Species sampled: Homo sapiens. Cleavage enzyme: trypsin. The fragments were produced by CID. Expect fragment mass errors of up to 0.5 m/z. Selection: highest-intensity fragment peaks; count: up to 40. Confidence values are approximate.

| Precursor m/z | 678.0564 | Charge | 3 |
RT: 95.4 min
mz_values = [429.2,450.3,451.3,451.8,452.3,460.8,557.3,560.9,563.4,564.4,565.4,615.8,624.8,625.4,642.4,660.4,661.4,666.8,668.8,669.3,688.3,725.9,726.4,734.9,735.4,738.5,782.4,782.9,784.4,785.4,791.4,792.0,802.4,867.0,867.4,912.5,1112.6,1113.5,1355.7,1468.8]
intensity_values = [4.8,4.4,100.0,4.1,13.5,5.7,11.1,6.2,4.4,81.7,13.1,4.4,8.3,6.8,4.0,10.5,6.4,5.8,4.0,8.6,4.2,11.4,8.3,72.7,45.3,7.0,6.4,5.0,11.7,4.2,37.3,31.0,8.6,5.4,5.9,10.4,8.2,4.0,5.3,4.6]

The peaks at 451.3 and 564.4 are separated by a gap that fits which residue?
Delta = 113.1; match: leucine or isoleucine (L/I) (residue mass 113.1).

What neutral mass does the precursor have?
Evaluating 3 × (m/z − 1.00728) gives 2031.147 Da.

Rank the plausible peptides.
SVIEQGGIQTVDQLIK(tmtpro)
Confidence: high
Other contenders: none close

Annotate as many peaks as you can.
429.2 b4; 451.3 y1; 460.8 y5^2; 557.3 b5; 560.9 y7^2; 564.4 y2; 565.4 y2 M+1; 615.8 y8-H2O^2; 624.8 y8^2; 669.3 b13-H2O^2; 725.9 b14-H2O^2; 734.9 b14^2; 738.5 y11^2; 782.4 b15-H2O^2; 784.4 b8; 785.4 b8 M+1; 791.4 b15^2; 802.4 y12^2; 867.0 y13^2; 912.5 b9; 1112.6 b11; 1113.5 b11 M+1; 1355.7 b13; 1468.8 b14

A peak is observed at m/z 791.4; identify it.
Ion b15^2 is the peak at m/z 791.4: the first 15 residues (SVIEQGGIQTVDQLI), charge 2+.

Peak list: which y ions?
y1, y2, y5, y7, y8, y11, y12 and y13.

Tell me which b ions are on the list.
b4, b5, b8, b9, b11, b13, b14 and b15.